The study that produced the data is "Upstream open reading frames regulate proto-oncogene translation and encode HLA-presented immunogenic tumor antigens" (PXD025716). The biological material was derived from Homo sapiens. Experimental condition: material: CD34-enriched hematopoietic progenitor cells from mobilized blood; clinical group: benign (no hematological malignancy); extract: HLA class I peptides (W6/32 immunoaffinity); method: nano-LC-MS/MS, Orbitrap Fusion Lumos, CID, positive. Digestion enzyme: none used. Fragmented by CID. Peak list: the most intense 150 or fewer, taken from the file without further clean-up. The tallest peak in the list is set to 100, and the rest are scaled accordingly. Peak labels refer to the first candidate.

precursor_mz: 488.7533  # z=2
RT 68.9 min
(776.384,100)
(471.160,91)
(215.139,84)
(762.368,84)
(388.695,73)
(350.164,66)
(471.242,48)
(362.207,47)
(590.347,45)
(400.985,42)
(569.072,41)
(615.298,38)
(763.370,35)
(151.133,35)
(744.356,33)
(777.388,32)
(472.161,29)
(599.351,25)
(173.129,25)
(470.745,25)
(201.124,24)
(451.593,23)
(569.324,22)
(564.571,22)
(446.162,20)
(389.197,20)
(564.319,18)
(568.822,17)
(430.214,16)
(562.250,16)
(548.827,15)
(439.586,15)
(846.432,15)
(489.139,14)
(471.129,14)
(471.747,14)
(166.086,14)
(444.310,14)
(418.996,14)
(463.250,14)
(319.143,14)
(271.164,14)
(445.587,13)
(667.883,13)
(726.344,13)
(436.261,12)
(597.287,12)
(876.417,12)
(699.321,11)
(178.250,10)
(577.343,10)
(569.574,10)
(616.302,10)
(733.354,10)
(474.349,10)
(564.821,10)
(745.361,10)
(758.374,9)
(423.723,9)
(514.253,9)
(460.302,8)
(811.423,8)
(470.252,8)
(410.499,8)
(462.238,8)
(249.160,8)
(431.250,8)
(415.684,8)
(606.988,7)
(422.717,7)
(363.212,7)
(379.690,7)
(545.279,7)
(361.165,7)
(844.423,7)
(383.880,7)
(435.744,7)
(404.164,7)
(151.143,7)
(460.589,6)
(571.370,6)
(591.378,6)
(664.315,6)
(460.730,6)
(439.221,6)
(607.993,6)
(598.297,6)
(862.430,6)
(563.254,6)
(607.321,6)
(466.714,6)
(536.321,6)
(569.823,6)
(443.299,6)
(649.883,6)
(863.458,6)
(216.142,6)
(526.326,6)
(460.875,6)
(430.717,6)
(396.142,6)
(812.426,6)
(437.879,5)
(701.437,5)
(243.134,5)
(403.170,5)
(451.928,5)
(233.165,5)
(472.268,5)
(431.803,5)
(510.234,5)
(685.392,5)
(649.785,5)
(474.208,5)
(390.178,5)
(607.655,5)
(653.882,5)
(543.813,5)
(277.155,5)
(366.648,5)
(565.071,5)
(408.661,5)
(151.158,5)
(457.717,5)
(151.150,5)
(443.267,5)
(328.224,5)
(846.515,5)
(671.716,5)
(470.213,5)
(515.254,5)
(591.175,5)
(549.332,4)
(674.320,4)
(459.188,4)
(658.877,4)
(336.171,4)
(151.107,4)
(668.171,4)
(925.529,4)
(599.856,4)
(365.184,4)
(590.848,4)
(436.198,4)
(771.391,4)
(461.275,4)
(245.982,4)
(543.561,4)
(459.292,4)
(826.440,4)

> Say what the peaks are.
ion	m/z
y2 +PV	215.139
y3 +F	362.207
y7	776.384
b2 +SL	201.124
b5 +PDT	514.253
b6 +T	615.298
b7 +F	762.368
y7-H2O	758.374
b6-H2O	597.287
b7-H2O	744.356
a2	173.129
internal PDTTF	562.250
y2 M+1	216.142
y3 M+1	363.212
b5 M+1	515.254
internal PDTTF M+1	563.254
b6 M+1	616.302
b7-H2O M+1	745.361
b7 M+1	763.370
y7 M+1	777.388

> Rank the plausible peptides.
SLPDTTFPV (confidence 0.99)

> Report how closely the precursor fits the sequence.
A theoretical m/z of 488.7529 puts the error at +0.8 ppm.

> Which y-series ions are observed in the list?
y2, y3 and y7.

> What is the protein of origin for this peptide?
Olfactomedin-4 (OLFM4, Q6UX06), residues 88 to 96.